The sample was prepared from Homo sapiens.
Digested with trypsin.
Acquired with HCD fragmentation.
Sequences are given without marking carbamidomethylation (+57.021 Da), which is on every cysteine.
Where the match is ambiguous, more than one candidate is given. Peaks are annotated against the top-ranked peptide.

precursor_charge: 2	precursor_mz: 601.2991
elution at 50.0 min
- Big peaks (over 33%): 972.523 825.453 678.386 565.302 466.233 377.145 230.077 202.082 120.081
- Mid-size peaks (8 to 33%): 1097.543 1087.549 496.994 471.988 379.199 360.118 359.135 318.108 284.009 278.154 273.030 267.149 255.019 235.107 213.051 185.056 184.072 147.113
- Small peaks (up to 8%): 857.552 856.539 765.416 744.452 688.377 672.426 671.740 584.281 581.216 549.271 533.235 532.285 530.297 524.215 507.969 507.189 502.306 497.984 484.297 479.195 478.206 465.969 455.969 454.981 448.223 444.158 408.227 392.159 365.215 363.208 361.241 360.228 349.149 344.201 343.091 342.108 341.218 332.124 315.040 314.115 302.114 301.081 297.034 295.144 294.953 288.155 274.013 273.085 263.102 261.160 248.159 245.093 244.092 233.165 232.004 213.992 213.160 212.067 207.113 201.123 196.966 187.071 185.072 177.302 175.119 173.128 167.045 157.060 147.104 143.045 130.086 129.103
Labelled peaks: Imm-F 120.08 | y1-H2O 129.10 | y1-NH3 130.09 | y1 147.11 | a2 202.08 | b2-H2O 212.07 | b2-NH3 213.05 | int(LV) 213.16 | b2 230.08 | int(FL-CO) 233.17 | int(DF-CO) 235.11 | int(FL) 261.16 | int(DF) 263.10 | int(FF-CO) 267.15 | y2 278.15 | int(VST) 288.16 | int(FF) 295.14 | a3 349.15 | b3-H2O 359.14 | b3-NH3 360.12 | int(FLV) 360.23 | b3 377.15 | y3 379.20 | int(FFL) 408.23 | y4-H2O 448.22 | y4 466.23 | b4-NH3 507.19 | b4 524.22 | y5 565.30 | y6 678.39 | y7 825.45 | y8 972.52 | y9 1087.55
Possible sequences:
#1 NDFFLVSTMK, 0.99
Modified residues: none; Calculated mass: 1200.5849 Da; Share of listed intensity explained: 74%; Species: Homo sapiens